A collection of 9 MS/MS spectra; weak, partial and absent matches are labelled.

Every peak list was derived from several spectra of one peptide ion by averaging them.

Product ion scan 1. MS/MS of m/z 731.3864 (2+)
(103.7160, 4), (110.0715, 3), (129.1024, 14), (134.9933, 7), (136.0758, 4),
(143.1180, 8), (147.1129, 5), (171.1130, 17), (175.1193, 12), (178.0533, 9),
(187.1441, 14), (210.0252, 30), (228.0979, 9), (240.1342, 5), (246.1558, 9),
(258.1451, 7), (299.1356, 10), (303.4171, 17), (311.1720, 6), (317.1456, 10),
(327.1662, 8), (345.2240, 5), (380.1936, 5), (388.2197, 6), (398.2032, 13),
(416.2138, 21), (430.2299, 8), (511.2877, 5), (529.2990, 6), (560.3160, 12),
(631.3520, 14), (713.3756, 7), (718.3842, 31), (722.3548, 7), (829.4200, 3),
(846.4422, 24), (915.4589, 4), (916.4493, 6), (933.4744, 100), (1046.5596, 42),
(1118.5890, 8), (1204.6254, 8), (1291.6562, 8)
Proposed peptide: VASSAISQSASQVAR
ID confidence: 99%
PTMs: none | Backbone bonds with an ion: 11 of 14
Explained peaks: 175.1193 = y1 +R, 246.1558 = y2 +A, 345.2240 = y3 +V, 560.3160 = y5 +SQ, 631.3520 = y6 +A, 718.3842 = y7 +S, 846.4422 = y8 +Q, 933.4744 = y9 +S, 1046.5596 = y10 +I, 1204.6254 = y12 +SA, 1291.6562 = y13 +S, 171.1130 = b2 +VA, 258.1451 = b3 +S, 416.2138 = b5 +SA, 529.2990 = b6 +I, 829.4200 = y8-17, 915.4589 = y9-18, 916.4493 = y9-17, 240.1342 = b3-18, 327.1662 = b4-18, 398.2032 = b5-18, 511.2877 = b6-18, 143.1180 = a2, 388.2197 = a5, 317.1456 = internal-ASSA

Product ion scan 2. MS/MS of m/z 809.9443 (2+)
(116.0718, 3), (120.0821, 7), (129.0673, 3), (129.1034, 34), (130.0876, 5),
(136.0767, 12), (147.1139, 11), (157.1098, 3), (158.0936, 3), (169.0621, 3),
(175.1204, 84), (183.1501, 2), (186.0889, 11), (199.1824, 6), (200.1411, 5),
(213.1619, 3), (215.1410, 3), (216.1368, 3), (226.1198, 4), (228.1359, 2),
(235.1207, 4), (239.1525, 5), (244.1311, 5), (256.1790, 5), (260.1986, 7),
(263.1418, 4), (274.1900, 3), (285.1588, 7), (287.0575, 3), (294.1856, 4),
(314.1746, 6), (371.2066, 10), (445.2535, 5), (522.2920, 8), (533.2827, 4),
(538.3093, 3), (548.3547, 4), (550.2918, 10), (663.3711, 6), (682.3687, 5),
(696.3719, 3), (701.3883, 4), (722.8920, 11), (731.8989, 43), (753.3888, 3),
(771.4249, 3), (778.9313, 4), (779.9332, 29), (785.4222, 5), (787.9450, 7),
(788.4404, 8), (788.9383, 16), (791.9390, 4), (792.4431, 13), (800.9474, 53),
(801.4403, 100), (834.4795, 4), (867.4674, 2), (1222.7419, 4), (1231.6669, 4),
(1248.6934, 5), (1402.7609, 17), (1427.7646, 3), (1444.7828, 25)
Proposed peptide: VRDLTAEIWFGRR
ID confidence: 90%
PTMs: none | Backbone bonds with an ion: 5 of 12 | Protein's organism: Escherichia coli
Explained peaks: 175.1204 = y1 +R, 834.4795 = y6, 1248.6934 = y10, 682.3687 = y11^2 +D, 256.1790 = b2 +VR, 371.2066 = b3 +D, 785.4222 = b7, 1231.6669 = b10 +IWF, 1444.7828 = b12 +GR, 722.8920 = b12^2, 157.1098 = y1-18, 158.0936 = y1-17, 239.1525 = b2-17, 1427.7646 = b12-17, 800.9474 = p-18^2, 801.4403 = p-17^2, 215.1410 = internal-LT, 314.1746 = internal-AEI, 120.0821 = immonium F

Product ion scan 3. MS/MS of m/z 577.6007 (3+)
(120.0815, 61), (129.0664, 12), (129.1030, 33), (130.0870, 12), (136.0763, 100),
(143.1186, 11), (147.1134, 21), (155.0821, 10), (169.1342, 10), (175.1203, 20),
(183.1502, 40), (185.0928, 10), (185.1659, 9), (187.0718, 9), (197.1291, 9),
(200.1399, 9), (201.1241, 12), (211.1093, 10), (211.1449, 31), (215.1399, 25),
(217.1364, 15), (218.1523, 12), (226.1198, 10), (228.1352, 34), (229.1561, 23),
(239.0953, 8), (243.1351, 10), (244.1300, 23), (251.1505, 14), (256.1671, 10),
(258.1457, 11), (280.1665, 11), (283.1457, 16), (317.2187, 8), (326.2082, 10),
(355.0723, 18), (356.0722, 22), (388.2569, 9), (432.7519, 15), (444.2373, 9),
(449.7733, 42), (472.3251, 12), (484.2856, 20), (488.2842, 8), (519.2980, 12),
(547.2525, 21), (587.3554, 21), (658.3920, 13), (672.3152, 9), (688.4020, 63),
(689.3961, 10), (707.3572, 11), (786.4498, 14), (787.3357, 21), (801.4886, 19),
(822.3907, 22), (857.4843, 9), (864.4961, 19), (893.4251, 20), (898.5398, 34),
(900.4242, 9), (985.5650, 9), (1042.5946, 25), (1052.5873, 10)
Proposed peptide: VQFGDYQAN(deam)GMMAVAK
ID confidence: 99%
PTMs: deamidation on N9 | Backbone bonds with an ion: 10 of 15 | Protein's organism: Escherichia coli
Explained peaks: 147.1134 = y1 +K, 218.1523 = y2 +A, 317.2187 = y3 +V, 388.2569 = y4 +A, 519.2980 = y5 +M, 707.3572 = y7 +GM, 822.3907 = y8 +N(deam), 893.4251 = y9 +A, 228.1352 = b2 +VQ, 547.2525 = b5 +FGD, 129.1030 = y1-18, 130.0870 = y1-17, 201.1241 = y2-17, 211.1093 = b2-17, 200.1399 = a2, 120.0815 = immonium F, 136.0763 = immonium Y

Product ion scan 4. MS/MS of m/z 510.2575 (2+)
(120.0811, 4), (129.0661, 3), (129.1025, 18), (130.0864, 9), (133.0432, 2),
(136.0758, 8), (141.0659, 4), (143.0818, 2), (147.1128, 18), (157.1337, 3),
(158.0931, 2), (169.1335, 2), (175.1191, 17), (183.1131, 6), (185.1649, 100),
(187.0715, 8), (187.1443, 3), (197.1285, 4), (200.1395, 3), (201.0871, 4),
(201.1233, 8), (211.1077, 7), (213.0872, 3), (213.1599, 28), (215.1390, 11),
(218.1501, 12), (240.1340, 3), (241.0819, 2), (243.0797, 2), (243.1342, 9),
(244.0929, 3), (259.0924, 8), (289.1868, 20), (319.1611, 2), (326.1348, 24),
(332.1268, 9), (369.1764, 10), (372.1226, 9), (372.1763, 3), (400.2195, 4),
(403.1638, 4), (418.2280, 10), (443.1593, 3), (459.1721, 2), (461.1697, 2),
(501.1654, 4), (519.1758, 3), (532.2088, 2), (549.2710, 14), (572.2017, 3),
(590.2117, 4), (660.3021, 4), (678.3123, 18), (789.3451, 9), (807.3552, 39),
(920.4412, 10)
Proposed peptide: VLEEMEAAK
ID confidence: 99%
PTMs: none | Backbone bonds with an ion: 8 of 8 | Protein's organism: Escherichia coli
Explained peaks: 147.1128 = y1 +K, 218.1501 = y2 +A, 289.1868 = y3 +A, 418.2280 = y4 +E, 549.2710 = y5 +M, 678.3123 = y6 +E, 807.3552 = y7 +E, 920.4412 = y8 +L, 213.1599 = b2 +VL, 129.1025 = y1-18, 130.0864 = y1-17, 200.1395 = y2-18, 201.1233 = y2-17, 400.2195 = y4-18, 660.3021 = y6-18, 789.3451 = y7-18, 185.1649 = a2, 143.0818 = internal-AA, 201.0871 = internal-EA, 215.1390 = internal-LE-28, 241.0819 = internal-EE-18, 243.1342 = internal-LE, 259.0924 = internal-EE, 332.1268 = internal-MEA, 372.1763 = internal-LEE, 403.1638 = internal-MEAA, 461.1697 = internal-EMEA, 519.1758 = internal-EEME

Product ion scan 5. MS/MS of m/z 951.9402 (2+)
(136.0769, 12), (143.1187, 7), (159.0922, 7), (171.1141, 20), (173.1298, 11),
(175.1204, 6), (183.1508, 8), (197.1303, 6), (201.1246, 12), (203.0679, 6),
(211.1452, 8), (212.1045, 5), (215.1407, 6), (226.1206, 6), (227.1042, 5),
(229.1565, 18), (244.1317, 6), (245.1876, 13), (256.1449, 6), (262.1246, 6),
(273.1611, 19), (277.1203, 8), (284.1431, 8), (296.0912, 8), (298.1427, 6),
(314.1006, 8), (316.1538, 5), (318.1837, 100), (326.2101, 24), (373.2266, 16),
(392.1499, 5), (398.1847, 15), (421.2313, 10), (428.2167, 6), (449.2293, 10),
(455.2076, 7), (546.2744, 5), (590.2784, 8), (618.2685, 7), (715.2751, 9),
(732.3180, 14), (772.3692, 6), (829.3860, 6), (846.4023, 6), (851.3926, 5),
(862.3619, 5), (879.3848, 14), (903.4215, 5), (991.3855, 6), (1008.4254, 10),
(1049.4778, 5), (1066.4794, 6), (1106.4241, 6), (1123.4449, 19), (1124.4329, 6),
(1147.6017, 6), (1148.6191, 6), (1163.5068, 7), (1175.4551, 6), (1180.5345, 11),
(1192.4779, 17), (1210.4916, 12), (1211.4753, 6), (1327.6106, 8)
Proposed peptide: VAFMPWNGYNFEDSIL
ID confidence: 99%
PTMs: none | Backbone bonds with an ion: 10 of 15 | Protein's organism: Escherichia coli
Explained peaks: 245.1876 = y2 +IL, 171.1141 = b2 +VA, 318.1837 = b3 +F, 449.2293 = b4 +M, 546.2744 = b5 +P, 846.4023 = b7 +WN, 903.4215 = b8 +G, 1066.4794 = b9 +Y, 1180.5345 = b10 +N, 1327.6106 = b11 +F, 829.3860 = b7-17, 1049.4778 = b9-17, 1163.5068 = b10-17, 143.1187 = a2, 421.2313 = a4, 298.1427 = internal-DSI-18, 316.1538 = internal-DSI, 392.1499 = internal-FED, 398.1847 = internal-PWN, 455.2076 = internal-PWNG, 618.2685 = internal-PWNGY, 732.3180 = internal-PWNGYN, 136.0769 = immonium Y, 159.0922 = immonium W

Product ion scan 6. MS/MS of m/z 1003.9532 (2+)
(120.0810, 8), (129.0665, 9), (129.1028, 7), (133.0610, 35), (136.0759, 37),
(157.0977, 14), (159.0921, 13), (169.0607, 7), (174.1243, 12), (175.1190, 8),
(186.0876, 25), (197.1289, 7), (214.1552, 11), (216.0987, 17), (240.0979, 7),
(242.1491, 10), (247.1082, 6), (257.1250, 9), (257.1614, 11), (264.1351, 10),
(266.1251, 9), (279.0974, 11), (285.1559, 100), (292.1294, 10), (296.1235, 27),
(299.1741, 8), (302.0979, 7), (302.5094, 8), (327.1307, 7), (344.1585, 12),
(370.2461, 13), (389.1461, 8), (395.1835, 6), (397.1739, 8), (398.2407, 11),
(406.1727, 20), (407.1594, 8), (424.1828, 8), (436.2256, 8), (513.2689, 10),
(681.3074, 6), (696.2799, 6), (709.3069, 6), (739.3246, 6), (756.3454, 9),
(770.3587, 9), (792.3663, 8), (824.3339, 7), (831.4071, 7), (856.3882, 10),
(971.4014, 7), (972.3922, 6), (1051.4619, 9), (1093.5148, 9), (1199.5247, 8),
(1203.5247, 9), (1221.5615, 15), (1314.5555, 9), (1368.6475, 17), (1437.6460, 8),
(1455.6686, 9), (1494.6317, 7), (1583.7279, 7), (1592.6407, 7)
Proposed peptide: VGQIDGEAWHQFSQQYN
ID confidence: 99%
PTMs: none | Backbone bonds with an ion: 12 of 16 | Protein's organism: Escherichia coli
Explained peaks: 133.0610 = y1 +N, 296.1235 = y2 +Y, 424.1828 = y3 +Q, 1051.4619 = y8, 1494.6317 = y12, 157.0977 = b2 +VG, 285.1559 = b3 +Q, 398.2407 = b4 +I, 513.2689 = b5 +D, 1093.5148 = b10, 1221.5615 = b11 +Q, 1368.6475 = b12 +F, 1455.6686 = b13 +S, 1583.7279 = b14 +Q, 792.3663 = b14^2, 856.3882 = b15^2 +Q, 279.0974 = y2-17, 406.1727 = y3-18, 407.1594 = y3-17, 1592.6407 = y13-17, 129.1028 = a2, 257.1614 = a3, 370.2461 = a4, 186.0876 = internal-GQ, 214.1552 = internal-QI-28, 216.0987 = internal-SQ, 242.1491 = internal-QI, 257.1250 = internal-QQ, 264.1351 = internal-QY-28, 266.1251 = internal-HQ, 292.1294 = internal-QY, 299.1741 = internal-GQI, 302.0979 = internal-DGE, 344.1585 = internal-SQQ, 395.1835 = internal-AWH, 120.0810 = immonium F, 136.0759 = immonium Y, 159.0921 = immonium W

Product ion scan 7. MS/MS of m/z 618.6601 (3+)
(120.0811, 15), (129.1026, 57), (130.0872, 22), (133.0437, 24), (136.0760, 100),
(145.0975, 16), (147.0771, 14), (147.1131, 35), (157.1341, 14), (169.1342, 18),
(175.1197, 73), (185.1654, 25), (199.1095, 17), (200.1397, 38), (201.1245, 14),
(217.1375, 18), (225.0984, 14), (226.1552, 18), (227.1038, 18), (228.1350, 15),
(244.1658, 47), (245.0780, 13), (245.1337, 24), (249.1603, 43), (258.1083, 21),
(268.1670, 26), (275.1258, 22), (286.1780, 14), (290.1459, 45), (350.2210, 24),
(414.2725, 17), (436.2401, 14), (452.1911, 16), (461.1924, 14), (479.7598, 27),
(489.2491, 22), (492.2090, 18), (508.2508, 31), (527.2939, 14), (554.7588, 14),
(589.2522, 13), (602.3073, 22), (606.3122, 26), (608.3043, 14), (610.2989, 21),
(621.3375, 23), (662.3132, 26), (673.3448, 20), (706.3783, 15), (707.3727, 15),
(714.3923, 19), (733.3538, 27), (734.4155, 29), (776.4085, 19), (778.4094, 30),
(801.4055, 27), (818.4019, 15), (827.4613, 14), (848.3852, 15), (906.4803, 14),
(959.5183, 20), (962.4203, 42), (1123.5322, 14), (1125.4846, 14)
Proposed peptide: VLHHADQPELYHGLPK
ID confidence: 99%
PTMs: none | Backbone bonds with an ion: 7 of 15 | Protein's organism: Escherichia coli
Explained peaks: 147.1131 = y1 +K, 244.1658 = y2 +P, 414.2725 = y4 +GL, 714.3923 = y6 +YH, 527.2939 = y9^2 +PEL, 350.2210 = b3 +VLH, 673.3448 = b6 +HAD, 801.4055 = b7 +Q, 129.1026 = y1-18, 130.0872 = y1-17, 226.1552 = y2-18, 185.1654 = a2, 268.1670 = internal-GLP, 452.1911 = internal-HADQ, 461.1924 = internal-HHAD, 136.0760 = immonium Y

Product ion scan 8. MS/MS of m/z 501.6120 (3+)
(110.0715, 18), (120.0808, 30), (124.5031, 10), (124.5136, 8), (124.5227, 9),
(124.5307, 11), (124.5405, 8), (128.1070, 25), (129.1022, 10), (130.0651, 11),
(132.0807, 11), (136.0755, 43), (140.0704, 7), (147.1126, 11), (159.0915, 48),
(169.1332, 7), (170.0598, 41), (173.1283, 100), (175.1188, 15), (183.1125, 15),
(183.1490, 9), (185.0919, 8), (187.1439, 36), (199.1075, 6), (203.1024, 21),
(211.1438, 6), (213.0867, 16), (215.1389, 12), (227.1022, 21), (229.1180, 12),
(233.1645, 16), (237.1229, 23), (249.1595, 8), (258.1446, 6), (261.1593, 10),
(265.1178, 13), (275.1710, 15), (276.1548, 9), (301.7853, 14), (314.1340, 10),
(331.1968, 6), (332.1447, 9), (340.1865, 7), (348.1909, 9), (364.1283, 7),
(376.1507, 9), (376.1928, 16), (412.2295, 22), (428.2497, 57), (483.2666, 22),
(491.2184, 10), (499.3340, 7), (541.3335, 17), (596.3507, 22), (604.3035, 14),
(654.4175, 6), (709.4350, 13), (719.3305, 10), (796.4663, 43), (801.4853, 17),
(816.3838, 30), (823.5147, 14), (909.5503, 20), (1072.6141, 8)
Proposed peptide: VTETYLSLLAHGAK
ID confidence: 99%
PTMs: none | Backbone bonds with an ion: 9 of 13 | Protein's organism: Escherichia coli
Explained peaks: 147.1126 = y1 +K, 275.1710 = y3 +GA, 412.2295 = y4 +H, 483.2666 = y5 +A, 596.3507 = y6 +L, 709.4350 = y7 +L, 796.4663 = y8 +S, 909.5503 = y9 +L, 1072.6141 = y10 +Y, 129.1022 = y1-18, 258.1446 = y3-17, 183.1125 = b2-18, 173.1283 = a2, 314.1340 = internal-TET-18, 332.1447 = internal-TET, 110.0715 = immonium H, 136.0755 = immonium Y

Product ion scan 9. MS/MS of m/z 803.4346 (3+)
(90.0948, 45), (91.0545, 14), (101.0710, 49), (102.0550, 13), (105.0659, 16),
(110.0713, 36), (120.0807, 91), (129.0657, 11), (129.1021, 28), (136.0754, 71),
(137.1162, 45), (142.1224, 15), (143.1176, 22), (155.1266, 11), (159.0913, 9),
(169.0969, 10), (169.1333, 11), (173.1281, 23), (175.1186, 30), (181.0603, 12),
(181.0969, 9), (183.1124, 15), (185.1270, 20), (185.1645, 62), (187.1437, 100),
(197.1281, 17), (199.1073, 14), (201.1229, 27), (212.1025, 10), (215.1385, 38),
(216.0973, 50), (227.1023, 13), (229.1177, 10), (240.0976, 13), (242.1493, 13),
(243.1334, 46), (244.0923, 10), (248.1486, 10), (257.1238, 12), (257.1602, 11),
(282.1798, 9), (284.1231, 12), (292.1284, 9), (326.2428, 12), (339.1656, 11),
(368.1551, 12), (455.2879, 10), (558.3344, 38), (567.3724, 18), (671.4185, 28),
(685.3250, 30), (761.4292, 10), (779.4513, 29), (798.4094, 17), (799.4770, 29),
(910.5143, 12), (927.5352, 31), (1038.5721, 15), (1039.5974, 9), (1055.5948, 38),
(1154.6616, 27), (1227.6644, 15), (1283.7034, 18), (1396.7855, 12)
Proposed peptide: VQN(deam)GN(deam)ERLVLEVQQQLGGGIVR
ID confidence: 75%
Other contenders: VQ(deam)N(deam)GNERLVLEVQQQLGGGIVR (10%)
The doubt is over which residue is modified.
Protein's organism: Escherichia coli
Explained peaks, assuming the first: 175.1186 = y1 +R, 558.3344 = y6, 671.4185 = y7 +L, 799.4770 = y8 +Q, 927.5352 = y9 +Q, 1055.5948 = y10 +Q, 1154.6616 = y11 +V, 1283.7034 = y12 +E, 1396.7855 = y13 +L, 257.1602 = y2-17, 910.5143 = y9-17, 1038.5721 = y10-17, 101.0710 = immonium Q, 102.0550 = immonium E

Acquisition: organism=Escherichia coli. The fragments were produced by HCD.